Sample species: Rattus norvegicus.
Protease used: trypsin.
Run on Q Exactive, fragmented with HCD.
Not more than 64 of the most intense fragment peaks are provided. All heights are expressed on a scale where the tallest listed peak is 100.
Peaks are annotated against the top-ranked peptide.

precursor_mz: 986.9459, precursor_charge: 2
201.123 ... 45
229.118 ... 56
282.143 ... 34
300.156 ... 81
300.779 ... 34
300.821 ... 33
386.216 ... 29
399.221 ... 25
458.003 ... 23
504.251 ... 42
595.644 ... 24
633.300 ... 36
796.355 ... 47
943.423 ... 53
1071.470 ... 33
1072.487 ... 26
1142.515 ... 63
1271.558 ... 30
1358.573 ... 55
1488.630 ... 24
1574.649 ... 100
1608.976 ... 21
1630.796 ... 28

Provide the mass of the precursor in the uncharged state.
1971.877 Da. Working: subtract the proton mass 1.00728 from the m/z, then multiply by 2.

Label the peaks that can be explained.
201.123: a2; 229.118: b2; 282.143: b3-H2O; 300.156: b3; 399.221: b4; 504.251: y4; 633.300: y5; 796.355: y6; 943.423: y7; 1071.470: y8; 1142.515: y9; 1271.558: y10; 1358.573: y11; 1574.649: y13

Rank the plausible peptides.
EVAVSESEAQFYEQNSR - 0.99

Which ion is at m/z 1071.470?
At m/z 1071.470: y8, corresponding to the last 8 residues (QFYEQNSR), charge 1+.

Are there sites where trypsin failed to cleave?
The peptide contains none.

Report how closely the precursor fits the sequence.
The theoretical value, m/z 986.9478, yields a relative error of -1.9 ppm.